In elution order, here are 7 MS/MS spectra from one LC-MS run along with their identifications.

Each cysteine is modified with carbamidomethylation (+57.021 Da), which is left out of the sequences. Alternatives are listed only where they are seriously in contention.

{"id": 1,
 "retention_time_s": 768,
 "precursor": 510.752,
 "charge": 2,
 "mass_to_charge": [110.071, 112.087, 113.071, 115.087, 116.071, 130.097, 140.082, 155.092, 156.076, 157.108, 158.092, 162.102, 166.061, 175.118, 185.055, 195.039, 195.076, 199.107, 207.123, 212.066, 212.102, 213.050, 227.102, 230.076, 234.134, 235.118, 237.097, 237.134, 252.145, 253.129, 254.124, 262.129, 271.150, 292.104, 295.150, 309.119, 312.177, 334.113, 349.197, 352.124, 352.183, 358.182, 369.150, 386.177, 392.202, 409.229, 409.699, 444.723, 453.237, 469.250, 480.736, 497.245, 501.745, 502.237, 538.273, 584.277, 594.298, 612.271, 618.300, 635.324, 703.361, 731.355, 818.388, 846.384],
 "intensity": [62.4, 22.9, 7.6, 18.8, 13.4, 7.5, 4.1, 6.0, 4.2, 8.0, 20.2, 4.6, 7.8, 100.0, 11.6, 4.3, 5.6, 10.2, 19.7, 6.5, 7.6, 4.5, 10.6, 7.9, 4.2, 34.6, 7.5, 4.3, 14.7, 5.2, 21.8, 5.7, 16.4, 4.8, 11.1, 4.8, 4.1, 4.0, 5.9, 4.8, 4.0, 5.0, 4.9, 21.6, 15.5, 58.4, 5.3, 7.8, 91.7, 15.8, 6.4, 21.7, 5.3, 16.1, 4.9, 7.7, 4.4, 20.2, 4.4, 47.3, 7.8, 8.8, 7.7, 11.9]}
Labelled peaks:
175.118: y1 +R
312.177: y2 +H
409.229: y3 +P
538.273: y4 +E
635.324: y5 +P
453.237: y7^2 +NR
230.076: b2 +DN
386.177: b3 +R
612.271: b5 +PE
846.384: b7 +PH
157.108: y1-H2O
158.092: y1-NH3
295.150: y2-NH3
392.202: y3-NH3
618.300: y5-NH3
444.723: y7-NH3^2
212.066: b2-H2O
213.050: b2-NH3
369.150: b3-NH3
358.182: a3
584.277: a5
818.388: a7
501.745: precursor-H2O^2
502.237: precursor-NH3^2
199.107: int(PE-CO)
207.123: int(PH-CO)
227.102: int(PE)
235.118: int(PH)
271.150: int(NR)
497.245: int(NRPE)
110.071: H immonium
112.087: R-NH3 immonium
Sequences that fit:
1. DNRPEPHR | confident
PTMs: none | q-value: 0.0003

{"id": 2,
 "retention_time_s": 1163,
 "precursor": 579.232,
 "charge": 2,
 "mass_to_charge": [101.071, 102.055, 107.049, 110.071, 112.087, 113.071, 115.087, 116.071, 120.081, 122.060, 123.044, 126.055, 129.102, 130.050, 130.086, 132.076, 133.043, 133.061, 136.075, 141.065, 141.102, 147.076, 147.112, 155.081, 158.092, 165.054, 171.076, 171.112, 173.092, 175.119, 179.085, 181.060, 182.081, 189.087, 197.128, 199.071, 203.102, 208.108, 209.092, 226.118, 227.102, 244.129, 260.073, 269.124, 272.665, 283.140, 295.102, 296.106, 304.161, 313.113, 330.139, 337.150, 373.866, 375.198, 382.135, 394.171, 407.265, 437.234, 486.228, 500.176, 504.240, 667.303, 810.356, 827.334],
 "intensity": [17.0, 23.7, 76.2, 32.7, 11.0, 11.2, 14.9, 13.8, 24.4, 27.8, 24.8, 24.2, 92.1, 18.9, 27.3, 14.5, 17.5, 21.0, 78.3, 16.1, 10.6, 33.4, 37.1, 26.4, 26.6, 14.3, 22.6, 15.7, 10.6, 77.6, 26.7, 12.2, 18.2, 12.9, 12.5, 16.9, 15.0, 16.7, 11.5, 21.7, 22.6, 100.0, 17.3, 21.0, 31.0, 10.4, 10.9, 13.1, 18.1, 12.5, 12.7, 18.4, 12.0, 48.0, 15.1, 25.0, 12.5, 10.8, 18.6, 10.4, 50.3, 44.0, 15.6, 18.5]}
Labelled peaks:
175.119: y1 +R
304.161: y2 +E
375.198: y3 +A
504.240: y4 +E
667.303: y5 +Y
827.334: y6 +C
158.092: y1-NH3
486.228: y4-H2O
199.071: b2-H2O
313.113: b3-H2O
102.055: a1
189.087: a2
112.087: R-NH3 immonium
133.043: C(cam) immonium
136.075: Y immonium
Sequences that fit:
1. ESNCYEAER | confident
PTMs: only the fixed ones | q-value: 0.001 | Taxon: Brugia malayi

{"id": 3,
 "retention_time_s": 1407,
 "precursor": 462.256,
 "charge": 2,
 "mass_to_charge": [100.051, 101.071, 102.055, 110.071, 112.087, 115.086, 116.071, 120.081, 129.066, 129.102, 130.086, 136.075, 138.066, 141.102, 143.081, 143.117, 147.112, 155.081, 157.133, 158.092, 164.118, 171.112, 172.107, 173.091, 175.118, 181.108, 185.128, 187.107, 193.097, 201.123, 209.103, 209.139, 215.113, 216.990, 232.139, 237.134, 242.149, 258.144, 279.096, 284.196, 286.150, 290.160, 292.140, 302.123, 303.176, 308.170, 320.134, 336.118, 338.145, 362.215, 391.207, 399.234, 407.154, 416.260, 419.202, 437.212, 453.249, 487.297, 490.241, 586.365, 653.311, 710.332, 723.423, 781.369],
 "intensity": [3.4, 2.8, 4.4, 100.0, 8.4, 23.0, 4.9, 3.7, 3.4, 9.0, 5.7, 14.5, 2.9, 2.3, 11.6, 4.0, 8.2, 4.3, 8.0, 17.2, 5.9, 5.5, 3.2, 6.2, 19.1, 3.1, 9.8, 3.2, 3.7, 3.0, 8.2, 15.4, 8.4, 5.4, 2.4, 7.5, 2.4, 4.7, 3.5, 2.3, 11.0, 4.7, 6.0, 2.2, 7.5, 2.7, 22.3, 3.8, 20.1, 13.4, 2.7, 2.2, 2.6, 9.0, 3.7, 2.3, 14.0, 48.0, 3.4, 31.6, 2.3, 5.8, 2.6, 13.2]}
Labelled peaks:
175.118: y1 +R
232.139: y2 +G
303.176: y3 +A
416.260: y4 +I
487.297: y5 +A
586.365: y6 +V
723.423: y7 +H
362.215: y7^2
338.145: b3 +EAH
437.212: b4 +V
158.092: y1-NH3
215.113: y2-NH3
286.150: y3-NH3
399.234: y4-NH3
320.134: b3-H2O
419.202: b4-H2O
490.241: b5-H2O
102.055: a1
173.091: a2
453.249: precursor-H2O^2
101.071: int(AG-CO)
129.066: int(AG)
143.117: int(VA-CO)
157.133: int(AI-CO)
171.112: int(VA)
181.108: int(AH-CO)
185.128: int(AI)
209.103: int(AH)
209.139: int(HV-CO)
237.134: int(HV)
242.149: int(IAG)
284.196: int(VAI)
308.170: int(AHV)
110.071: H immonium
112.087: R-NH3 immonium
Sequences that fit:
1. EAHVAIAGR | confident
PTMs: none | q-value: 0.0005

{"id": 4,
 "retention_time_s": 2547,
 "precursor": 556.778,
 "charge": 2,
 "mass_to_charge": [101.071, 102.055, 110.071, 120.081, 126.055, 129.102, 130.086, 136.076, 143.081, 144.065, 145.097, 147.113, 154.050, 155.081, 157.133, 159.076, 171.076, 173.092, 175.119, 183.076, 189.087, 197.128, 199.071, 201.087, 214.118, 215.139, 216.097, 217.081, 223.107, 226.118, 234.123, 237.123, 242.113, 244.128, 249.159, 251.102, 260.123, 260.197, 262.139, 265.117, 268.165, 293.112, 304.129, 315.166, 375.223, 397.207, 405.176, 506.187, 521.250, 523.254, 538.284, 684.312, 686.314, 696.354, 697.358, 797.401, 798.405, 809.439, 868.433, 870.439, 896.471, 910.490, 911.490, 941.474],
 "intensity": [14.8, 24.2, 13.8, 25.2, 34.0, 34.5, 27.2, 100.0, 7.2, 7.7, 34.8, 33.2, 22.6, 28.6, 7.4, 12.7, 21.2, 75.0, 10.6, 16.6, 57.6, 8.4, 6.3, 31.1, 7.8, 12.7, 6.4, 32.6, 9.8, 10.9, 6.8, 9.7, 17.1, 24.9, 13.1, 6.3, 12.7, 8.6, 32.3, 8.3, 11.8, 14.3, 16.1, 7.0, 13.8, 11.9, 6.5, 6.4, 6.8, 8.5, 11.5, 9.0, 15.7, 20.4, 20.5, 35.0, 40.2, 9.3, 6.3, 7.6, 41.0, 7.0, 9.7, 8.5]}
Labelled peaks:
147.113: y1 +K
260.197: y2 +L
809.439: y7
896.471: y8 +S
217.081: b2 +SE
129.102: y1-H2O
130.086: y1-NH3
199.071: b2-H2O
189.087: a2
102.055: E immonium
136.076: Y immonium
Sequences that fit:
1. SESGSYEILK | probable
PTMs: none | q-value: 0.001 | Taxon: Brugia malayi
Probable second peptide in the scan: EAITGTYIDK/2 at m/z 555.79, with b2 201.087, y2 262.139, y3 375.223, y4 538.284, y6 696.354, y7 797.401, y8 910.490

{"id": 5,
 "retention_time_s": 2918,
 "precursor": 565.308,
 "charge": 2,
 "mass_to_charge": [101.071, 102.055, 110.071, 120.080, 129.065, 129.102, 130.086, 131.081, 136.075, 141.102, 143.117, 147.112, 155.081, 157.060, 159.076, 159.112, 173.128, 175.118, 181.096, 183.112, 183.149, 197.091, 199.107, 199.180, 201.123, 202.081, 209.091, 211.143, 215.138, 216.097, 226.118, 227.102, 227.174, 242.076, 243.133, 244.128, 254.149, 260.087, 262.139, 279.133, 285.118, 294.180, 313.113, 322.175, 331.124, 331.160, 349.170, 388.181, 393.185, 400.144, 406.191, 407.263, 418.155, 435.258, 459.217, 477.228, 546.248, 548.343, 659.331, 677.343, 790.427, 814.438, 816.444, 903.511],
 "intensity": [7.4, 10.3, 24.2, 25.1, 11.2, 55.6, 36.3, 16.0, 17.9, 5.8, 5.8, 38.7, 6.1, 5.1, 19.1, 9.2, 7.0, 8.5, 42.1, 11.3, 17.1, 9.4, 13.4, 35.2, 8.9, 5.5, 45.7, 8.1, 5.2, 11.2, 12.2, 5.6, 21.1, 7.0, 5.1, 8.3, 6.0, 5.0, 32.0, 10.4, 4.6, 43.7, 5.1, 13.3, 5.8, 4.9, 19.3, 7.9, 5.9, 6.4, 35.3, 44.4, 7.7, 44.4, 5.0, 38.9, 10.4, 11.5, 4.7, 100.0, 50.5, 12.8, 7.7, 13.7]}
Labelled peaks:
147.112: y1 +K
262.139: y2 +D
349.170: y3 +S
406.191: y4 +G
477.228: y5 +A
677.343: y7 +LS
790.427: y8 +L
903.511: y9 +I
227.102: b2 +EP
129.102: y1-H2O
130.086: y1-NH3
244.128: y2-H2O
331.160: y3-H2O
388.181: y4-H2O
459.217: y5-H2O
546.248: y6-H2O
659.331: y7-H2O
209.091: b2-H2O
322.175: b3-H2O
435.258: b4-H2O
548.343: b5-H2O
102.055: a1
199.107: a2
101.071: int(AG-CO)
129.065: int(AG)
131.081: int(SA-CO)
159.076: int(SA)
173.128: int(LS-CO)
183.112: int(LS-H2O)
183.149: int(PI-CO)
199.180: int(IL-CO)
201.123: int(LS)
211.143: int(PI)
216.097: int(SAG)
227.174: int(IL)
242.076: int(GSD-H2O)
260.087: int(GSD)
331.124: int(AGSD)
Sequences that fit:
1. EPILLSAGSDK | confident
PTMs: none | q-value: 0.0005 | Taxon: Brugia malayi

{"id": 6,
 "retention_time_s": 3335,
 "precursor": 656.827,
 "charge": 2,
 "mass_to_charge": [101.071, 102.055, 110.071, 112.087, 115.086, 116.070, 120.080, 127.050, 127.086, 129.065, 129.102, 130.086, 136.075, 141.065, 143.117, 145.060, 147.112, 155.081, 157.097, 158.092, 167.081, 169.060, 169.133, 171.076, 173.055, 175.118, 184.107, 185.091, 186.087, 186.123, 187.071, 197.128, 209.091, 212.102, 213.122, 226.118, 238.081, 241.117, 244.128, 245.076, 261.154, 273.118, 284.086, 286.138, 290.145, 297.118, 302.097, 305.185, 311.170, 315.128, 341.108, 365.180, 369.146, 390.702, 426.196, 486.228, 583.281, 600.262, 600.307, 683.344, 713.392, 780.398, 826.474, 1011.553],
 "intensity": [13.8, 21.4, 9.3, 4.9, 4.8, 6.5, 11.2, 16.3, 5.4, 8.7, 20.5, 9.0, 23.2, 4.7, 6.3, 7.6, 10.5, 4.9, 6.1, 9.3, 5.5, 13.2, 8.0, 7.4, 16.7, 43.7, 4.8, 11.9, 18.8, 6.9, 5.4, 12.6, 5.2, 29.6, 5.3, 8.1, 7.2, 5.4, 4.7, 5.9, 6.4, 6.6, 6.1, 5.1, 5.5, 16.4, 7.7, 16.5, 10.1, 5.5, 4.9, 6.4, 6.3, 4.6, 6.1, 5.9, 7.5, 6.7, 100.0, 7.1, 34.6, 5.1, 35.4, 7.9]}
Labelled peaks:
175.118: y1 +R
290.145: y2 +D
600.307: y5 +PNV
713.392: y6 +L
826.474: y7 +L
1011.553: y9 +GQ
173.055: b2 +GD
302.097: b3 +E
600.262: b6 +GQL
158.092: y1-NH3
273.118: y2-NH3
486.228: y4-NH3
583.281: y5-NH3
284.086: b3-H2O
341.108: b4-H2O
145.060: a2
169.060: int(EG-H2O)
184.107: int(PN-CO)
186.087: int(GQ)
187.071: int(EG)
212.102: int(PN)
245.076: int(DE)
297.118: int(EGQ-H2O)
311.170: int(PNV)
315.128: int(EGQ)
426.196: int(PNVD)
101.071: Q immonium
102.055: E immonium
112.087: R-NH3 immonium
Sequences that fit:
1. GDEGQLLPNVDR | confident
PTMs: none | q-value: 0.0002 | Taxon: Brugia malayi

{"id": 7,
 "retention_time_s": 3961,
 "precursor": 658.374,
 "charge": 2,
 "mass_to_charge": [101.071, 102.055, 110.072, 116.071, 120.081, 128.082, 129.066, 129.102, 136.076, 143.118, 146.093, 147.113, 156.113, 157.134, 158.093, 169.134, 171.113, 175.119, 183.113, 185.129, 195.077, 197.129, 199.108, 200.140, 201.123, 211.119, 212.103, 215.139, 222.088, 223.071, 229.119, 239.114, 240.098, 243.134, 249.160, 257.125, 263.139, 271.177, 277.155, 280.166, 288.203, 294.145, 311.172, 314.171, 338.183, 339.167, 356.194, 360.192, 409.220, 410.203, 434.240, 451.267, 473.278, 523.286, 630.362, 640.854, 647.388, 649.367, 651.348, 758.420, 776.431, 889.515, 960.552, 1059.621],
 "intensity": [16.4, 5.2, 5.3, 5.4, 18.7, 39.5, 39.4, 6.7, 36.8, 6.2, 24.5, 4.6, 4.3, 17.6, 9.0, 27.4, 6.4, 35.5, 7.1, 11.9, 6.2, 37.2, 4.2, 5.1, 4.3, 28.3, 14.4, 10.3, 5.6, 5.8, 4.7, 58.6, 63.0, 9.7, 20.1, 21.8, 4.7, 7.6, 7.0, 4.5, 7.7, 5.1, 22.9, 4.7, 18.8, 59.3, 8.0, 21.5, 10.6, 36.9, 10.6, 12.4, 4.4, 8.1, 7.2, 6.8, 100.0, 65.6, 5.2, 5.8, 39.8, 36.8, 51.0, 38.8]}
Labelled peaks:
175.119: y1 +R
288.203: y2 +I
451.267: y3 +Y
647.388: y5 +PV
776.431: y6 +E
889.515: y7 +L
960.552: y8 +A
1059.621: y9 +V
257.125: b2 +QQ
356.194: b3 +V
158.093: y1-NH3
271.177: y2-NH3
434.240: y3-NH3
630.362: y5-NH3
758.420: y6-H2O
239.114: b2-H2O
240.098: b2-NH3
338.183: b3-H2O
339.167: b3-NH3
409.220: b4-H2O
410.203: b4-NH3
523.286: b5-NH3
651.348: b6-H2O
101.071: a1
649.367: precursor-H2O^2
143.118: int(VA-CO)
157.134: int(AL-CO)
169.134: int(PV-CO)
171.113: int(VA)
185.129: int(AL)
197.129: int(PV)
215.139: int(LE-CO)
243.134: int(LE)
249.160: int(YI-CO)
263.139: int(VY)
277.155: int(YI)
314.171: int(ALE)
360.192: int(PVY)
473.278: int(PVYI)
102.055: E immonium
136.076: Y immonium
Sequences that fit:
1. QQVALEPVYIR | confident
PTMs: none | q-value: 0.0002 | Taxon: Brugia malayi

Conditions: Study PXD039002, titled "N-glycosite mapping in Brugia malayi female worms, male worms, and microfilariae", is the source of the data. Derived from Brugia malayi. Experimental condition: material: microfilariae; time: microfilariae; treatment: PNGase F deglycosylation in 18O water; extract: total tryptic peptides (no enrichment). The digestion used trypsin. Fragment spectra were generated by HCD and measured on Q Exactive.